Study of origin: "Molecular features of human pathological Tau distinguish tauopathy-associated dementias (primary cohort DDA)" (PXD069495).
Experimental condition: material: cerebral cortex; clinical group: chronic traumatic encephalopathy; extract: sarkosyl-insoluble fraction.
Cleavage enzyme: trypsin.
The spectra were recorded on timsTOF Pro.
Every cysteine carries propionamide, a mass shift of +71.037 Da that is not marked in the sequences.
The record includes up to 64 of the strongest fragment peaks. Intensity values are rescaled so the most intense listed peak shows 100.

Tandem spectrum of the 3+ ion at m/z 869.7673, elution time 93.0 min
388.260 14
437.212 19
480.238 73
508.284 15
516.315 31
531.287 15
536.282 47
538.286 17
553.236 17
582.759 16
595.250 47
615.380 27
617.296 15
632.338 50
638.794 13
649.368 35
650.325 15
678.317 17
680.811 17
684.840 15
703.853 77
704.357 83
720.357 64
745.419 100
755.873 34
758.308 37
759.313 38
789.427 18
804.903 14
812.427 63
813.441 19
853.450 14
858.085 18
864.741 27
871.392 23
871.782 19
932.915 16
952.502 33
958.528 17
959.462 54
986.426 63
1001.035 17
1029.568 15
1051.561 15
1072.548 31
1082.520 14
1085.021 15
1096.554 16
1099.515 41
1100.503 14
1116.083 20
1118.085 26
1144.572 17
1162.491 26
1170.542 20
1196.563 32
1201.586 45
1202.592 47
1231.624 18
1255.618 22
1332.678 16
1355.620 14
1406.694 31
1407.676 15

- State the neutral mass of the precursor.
  (m/z − 1.00728) × 3 = 2606.280 Da.

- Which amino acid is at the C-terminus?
  It is lysine (K).

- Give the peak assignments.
    388.260 y3
  516.315 y4
  615.380 y5
  789.427 y6
  952.502 y7
  1196.563 y9
  1406.694 y11
  703.853 y11++
  437.212 b4
  536.282 b5
  649.368 b6
  812.427 b7
  959.462 b8
  480.238 b8++
  1072.548 b9
  1201.586 b10
  508.284 a5
  553.236 int YM(ox)IE
  704.357 y11++ iso1
  1202.592 b10 iso1

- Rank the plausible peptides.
  HGLEVIYM(ox)IEPIDEYCVQQLK
Conf.: high, 99%
Apparently also in the isolation window: LNEDMACSVAGITSDANVLTNELR (3+), giving y4 531.287, y5 632.338, y6 745.419, y8 958.528, y9 1029.568, b11 1162.491, y11 1231.624, y12 1332.678